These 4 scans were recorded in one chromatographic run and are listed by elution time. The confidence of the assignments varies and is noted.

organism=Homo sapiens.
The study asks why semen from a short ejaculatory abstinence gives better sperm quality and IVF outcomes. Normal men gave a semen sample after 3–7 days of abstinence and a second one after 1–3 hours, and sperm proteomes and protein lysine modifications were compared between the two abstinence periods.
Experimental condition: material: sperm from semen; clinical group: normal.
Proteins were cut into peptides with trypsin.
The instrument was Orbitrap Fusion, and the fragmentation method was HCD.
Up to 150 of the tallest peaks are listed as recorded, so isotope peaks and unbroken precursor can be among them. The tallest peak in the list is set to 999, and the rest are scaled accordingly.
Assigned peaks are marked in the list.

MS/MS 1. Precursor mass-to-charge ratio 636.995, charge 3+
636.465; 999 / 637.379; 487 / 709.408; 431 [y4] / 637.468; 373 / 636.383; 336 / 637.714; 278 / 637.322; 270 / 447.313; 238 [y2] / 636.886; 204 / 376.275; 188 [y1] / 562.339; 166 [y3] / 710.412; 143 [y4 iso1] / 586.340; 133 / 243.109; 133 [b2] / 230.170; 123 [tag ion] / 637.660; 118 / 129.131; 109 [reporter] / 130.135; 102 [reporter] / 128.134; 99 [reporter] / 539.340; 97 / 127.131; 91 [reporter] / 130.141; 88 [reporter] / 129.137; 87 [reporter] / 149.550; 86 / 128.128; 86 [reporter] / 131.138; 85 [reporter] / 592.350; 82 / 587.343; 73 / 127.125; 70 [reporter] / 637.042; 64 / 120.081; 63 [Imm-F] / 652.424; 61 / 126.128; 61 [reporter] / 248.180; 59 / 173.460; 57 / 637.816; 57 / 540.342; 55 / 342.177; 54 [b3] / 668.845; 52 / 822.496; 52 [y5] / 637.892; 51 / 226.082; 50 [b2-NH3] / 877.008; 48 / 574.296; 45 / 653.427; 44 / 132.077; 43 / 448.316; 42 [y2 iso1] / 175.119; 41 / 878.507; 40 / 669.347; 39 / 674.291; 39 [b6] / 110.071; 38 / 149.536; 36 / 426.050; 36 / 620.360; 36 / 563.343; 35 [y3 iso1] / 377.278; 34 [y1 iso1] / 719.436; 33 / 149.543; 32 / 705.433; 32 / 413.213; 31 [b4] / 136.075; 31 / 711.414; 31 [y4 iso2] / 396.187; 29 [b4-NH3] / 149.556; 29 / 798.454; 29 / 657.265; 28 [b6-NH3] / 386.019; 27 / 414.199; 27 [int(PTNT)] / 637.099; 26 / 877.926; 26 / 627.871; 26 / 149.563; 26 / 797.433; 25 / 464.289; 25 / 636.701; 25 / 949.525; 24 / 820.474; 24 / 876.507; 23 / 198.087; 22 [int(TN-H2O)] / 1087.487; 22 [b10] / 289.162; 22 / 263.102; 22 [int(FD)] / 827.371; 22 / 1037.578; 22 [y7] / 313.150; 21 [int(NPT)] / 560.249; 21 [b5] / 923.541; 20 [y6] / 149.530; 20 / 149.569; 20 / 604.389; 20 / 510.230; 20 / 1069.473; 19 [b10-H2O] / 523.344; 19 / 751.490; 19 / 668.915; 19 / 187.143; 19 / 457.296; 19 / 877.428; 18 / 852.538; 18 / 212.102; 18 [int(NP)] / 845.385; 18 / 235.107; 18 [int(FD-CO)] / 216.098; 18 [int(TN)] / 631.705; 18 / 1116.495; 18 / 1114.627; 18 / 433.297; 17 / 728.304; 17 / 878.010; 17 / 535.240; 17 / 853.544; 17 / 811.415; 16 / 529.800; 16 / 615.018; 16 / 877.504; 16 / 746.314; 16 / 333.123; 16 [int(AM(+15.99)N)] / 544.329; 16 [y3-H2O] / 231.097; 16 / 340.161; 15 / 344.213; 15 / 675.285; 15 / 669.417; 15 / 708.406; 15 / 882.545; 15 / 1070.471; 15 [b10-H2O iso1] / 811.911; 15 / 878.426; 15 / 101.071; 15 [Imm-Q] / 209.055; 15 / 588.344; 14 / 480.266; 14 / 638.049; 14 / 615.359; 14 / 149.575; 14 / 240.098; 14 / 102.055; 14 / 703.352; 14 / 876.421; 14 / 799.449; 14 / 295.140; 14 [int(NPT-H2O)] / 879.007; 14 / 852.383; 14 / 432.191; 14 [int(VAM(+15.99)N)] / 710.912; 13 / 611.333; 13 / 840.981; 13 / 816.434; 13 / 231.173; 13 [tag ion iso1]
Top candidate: NQVAM(+15.99)NPTNTIFDAK(+229.16)
ID confidence: confident
Protein: Heat shock-related 70 kDa protein 2 (HSPA2, P54652)

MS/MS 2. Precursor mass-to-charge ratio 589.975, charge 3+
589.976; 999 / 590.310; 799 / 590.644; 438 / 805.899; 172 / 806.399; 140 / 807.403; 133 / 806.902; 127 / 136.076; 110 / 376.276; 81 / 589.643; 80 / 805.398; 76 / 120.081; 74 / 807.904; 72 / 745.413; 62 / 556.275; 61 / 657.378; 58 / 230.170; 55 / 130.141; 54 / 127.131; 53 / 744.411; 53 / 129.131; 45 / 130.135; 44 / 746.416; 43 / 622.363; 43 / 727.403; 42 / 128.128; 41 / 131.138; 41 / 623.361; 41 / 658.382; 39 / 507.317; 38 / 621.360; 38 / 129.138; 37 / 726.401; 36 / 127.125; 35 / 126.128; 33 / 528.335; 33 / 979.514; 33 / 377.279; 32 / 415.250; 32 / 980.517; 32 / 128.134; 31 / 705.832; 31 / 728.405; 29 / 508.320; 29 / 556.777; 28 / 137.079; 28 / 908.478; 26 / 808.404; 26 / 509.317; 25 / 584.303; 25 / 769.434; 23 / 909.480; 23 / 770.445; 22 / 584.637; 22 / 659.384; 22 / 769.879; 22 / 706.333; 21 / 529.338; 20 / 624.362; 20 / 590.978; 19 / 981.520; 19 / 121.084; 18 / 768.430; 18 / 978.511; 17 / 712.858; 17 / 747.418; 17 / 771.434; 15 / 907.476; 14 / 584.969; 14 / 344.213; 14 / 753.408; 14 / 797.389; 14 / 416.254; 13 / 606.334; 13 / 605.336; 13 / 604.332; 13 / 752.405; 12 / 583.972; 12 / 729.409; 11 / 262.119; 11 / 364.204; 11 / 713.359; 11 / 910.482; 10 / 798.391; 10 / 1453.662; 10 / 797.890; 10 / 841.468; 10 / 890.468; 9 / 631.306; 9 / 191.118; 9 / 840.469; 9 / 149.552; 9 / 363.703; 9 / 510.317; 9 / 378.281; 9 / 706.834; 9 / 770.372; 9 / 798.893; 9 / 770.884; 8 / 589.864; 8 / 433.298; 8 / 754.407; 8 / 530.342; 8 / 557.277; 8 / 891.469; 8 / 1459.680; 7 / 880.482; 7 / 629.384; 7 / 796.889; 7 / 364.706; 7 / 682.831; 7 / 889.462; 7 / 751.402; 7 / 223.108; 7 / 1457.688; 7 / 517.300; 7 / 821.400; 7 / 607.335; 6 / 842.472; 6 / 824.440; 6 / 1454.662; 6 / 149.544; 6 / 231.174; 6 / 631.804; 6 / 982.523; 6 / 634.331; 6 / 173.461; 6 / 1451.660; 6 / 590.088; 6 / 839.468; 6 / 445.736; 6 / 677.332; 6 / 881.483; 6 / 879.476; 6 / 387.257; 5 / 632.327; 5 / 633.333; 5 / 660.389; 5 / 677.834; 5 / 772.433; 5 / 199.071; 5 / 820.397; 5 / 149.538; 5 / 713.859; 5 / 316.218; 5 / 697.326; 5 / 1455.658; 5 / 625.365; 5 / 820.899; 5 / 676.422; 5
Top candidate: not identified

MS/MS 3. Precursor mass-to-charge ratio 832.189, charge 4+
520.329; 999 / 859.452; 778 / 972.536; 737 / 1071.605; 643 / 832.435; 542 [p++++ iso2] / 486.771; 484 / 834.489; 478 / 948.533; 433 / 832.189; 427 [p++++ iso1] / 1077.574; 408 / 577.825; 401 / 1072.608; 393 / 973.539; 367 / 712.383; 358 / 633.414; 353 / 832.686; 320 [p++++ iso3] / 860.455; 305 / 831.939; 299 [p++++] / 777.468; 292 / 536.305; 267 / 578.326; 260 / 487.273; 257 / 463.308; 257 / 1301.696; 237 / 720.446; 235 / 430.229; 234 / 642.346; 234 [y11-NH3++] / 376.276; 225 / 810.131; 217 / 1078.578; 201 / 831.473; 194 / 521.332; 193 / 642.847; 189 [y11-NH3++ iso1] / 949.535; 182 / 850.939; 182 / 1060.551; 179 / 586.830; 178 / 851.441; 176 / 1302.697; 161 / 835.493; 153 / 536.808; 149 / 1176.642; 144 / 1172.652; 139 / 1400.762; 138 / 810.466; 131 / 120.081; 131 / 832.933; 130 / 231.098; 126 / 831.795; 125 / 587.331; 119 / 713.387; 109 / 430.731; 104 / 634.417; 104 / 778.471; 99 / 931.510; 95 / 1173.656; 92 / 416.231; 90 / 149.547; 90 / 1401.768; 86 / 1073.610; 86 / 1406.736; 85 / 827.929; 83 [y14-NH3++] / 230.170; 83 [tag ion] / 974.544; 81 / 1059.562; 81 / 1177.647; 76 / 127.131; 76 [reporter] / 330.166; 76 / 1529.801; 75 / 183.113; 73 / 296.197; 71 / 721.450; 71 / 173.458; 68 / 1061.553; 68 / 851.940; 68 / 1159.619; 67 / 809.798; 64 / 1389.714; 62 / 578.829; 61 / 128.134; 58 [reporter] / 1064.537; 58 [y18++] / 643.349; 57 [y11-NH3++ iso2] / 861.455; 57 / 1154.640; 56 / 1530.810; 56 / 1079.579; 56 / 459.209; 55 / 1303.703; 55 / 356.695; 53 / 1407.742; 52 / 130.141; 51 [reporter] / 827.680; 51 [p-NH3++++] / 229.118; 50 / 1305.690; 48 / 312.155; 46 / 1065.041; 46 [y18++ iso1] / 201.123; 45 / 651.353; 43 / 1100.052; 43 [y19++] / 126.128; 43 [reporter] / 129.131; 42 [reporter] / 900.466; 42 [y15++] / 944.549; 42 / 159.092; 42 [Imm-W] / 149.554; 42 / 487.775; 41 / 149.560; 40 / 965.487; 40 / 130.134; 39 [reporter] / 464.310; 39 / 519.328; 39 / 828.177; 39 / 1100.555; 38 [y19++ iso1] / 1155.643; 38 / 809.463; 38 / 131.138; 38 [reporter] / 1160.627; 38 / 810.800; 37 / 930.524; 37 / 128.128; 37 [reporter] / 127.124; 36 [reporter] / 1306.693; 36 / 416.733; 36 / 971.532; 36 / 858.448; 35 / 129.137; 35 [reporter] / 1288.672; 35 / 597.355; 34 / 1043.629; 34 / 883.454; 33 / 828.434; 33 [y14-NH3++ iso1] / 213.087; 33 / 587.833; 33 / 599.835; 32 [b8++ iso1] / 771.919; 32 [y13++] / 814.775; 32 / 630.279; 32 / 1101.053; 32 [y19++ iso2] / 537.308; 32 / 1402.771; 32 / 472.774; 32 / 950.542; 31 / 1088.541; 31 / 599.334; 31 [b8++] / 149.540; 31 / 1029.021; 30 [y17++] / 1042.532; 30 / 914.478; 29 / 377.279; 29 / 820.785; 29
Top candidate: (+229.16)-RPEQVTWAAQEQELESLREQLEGVNR with an M+1 precursor
ID confidence: tentative

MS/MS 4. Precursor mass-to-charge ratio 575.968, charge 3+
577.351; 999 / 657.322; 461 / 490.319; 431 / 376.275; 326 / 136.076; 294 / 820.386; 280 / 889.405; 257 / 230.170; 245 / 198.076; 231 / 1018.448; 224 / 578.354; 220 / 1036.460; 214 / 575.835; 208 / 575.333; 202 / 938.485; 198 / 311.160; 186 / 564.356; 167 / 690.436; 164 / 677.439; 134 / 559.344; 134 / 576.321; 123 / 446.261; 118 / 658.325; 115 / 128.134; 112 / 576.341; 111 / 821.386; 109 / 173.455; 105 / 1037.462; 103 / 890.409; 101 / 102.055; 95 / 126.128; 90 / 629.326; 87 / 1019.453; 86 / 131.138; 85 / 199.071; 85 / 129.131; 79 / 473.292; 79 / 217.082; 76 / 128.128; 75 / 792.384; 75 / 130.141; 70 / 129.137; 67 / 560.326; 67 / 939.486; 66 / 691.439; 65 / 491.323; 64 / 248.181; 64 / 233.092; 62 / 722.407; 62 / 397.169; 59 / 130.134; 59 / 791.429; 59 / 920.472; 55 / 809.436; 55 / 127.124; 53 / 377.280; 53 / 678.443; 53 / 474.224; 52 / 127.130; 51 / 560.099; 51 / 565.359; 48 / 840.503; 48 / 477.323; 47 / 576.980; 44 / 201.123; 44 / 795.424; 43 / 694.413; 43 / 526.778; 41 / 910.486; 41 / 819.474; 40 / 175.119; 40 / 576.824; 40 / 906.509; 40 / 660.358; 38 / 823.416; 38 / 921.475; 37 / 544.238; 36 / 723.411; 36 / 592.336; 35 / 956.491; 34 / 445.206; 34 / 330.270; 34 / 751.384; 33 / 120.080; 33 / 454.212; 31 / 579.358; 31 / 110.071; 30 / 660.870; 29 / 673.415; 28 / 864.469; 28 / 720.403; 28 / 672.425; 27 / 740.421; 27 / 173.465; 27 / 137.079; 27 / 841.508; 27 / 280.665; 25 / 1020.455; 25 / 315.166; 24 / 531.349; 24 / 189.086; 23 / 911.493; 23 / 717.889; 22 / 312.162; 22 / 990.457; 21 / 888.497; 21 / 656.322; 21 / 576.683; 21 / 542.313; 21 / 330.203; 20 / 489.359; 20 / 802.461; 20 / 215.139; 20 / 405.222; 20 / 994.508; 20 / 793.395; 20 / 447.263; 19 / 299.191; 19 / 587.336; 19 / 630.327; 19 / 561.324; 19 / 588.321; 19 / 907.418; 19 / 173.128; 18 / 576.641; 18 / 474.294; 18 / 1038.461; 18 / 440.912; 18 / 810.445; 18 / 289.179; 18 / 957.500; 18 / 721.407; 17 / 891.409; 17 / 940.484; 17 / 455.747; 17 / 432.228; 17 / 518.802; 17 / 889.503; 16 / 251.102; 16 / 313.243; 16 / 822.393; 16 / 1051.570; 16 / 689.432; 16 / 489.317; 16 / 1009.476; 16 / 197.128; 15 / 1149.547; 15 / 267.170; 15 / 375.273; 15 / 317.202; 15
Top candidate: unassigned